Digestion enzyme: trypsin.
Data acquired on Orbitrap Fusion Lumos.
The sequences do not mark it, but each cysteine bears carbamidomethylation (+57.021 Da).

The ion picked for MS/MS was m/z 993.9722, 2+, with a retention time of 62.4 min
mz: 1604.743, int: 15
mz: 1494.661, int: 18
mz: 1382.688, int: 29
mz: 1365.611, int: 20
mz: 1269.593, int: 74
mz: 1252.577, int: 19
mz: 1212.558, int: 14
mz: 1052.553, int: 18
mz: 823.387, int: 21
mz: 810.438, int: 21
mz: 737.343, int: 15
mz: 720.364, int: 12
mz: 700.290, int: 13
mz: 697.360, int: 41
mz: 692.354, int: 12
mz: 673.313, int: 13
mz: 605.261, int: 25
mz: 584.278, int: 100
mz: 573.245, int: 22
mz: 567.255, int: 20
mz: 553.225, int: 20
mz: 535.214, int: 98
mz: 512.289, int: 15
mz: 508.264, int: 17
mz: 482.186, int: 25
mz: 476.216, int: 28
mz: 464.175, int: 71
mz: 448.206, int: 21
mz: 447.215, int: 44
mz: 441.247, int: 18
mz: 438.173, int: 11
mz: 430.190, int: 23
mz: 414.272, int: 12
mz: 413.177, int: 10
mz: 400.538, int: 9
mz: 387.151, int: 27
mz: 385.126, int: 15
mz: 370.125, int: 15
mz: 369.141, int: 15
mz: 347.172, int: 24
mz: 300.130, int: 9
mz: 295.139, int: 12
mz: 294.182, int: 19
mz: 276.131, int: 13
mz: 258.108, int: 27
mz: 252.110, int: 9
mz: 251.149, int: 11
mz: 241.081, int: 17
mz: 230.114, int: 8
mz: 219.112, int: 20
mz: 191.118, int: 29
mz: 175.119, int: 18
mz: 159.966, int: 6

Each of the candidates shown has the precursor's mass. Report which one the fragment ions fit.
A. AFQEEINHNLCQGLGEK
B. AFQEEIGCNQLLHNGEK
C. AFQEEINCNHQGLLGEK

Option B: AFQEEIGCNQLLHNGEK.

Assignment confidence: almost certain, 99%
Peak annotations: 191.118 -> a2; 219.112 -> b2; 230.114 -> internal-QE-CO; 251.149 -> internal-LH; 252.110 -> internal-HN; 258.108 -> internal-QE; 276.131 -> internal-FQ; 347.172 -> b3; 369.141 -> internal-QEE-H2O; 387.151 -> internal-QEE; 430.190 -> y4-NH3; 438.173 -> internal-HNGE; 447.215 -> y4; 476.216 -> b4; 567.255 -> y5-NH3; 584.278 -> y5; 605.261 -> b5; 697.360 -> y6; 810.438 -> y7; 1052.553 -> y9; 1212.558 -> y10; 1252.577 -> y11-NH3; 1269.593 -> y11; 1382.688 -> y12